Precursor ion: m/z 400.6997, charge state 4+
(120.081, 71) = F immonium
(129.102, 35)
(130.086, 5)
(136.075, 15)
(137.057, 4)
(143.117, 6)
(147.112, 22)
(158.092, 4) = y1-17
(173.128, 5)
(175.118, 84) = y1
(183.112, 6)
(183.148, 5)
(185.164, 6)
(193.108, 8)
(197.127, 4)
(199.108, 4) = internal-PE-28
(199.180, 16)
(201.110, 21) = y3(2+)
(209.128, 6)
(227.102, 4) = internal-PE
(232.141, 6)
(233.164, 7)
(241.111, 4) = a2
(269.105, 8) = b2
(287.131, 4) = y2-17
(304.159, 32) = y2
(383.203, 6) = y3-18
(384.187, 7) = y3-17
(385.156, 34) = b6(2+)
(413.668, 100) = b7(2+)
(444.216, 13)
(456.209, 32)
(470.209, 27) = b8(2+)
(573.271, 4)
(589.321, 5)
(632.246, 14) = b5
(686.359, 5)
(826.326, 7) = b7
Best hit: HMFSEHGLFIPER
Match probability: 99%
Explained intensity: 67%
Bonds covered: 8 of 12
From protein: Cytoplasmic 60S subunit biogenesis factor REH1 (REH1, Q06709)
Position in protein: 204-216
Order taken from the database: H1-M2, F3-E5, F9-I10

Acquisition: The biological material was derived from Saccharomyces cerevisiae. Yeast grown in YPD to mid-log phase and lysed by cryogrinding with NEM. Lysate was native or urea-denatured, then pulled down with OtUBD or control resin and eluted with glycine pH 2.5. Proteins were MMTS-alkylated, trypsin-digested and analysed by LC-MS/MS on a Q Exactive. Sample conditions: material: whole cell lysate, affinity pulldown eluate; medium: YPD; time: mid-exponential phase. The protease used was trypsin. Data were collected on Q Exactive.